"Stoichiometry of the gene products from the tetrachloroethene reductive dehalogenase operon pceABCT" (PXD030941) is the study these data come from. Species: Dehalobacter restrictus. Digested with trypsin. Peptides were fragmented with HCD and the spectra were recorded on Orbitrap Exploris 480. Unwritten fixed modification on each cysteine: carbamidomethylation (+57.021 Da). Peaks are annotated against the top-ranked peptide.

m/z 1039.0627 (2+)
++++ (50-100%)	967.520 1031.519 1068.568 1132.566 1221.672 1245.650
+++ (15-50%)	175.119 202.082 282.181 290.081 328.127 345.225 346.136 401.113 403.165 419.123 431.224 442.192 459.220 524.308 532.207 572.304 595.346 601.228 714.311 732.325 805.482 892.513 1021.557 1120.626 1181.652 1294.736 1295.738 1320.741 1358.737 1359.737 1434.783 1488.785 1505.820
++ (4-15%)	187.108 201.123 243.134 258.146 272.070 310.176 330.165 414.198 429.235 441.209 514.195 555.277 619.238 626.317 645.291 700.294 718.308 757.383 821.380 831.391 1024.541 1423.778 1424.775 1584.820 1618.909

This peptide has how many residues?
20 residues in total.

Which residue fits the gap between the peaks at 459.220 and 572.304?
Gap: 113.084 | Match: leucine or isoleucine (L/I) | Residue mass: 113.084

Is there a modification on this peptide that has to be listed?
No, none to report.

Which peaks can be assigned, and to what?
1221.672 is y11; 459.220 is b5; 1505.820 is y14; 805.482 is y7; 1021.557 is y9; 892.513 is y8; 282.181 is int(PIA); 1434.783 is y13; 431.224 is a5; 524.308 is y4; 1120.626 is y10; 442.192 is b5-NH3; 328.127 is b4-H2O; 595.346 is y5; 346.136 is b4; 202.082 is b2; 1320.741 is y12; 572.304 is b6; 1488.785 is y14-NH3; 757.383 is b8; 441.209 is b5-H2O; 626.317 is b7-NH3; 310.176 is y2; 429.235 is int(VTVE); 555.277 is b6-NH3; 1618.909 is y15; 330.165 is int(TVE); 258.146 is int(SGL)

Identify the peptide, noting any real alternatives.
NSSGLIANVTVESPIATLYK
Confidence: 99%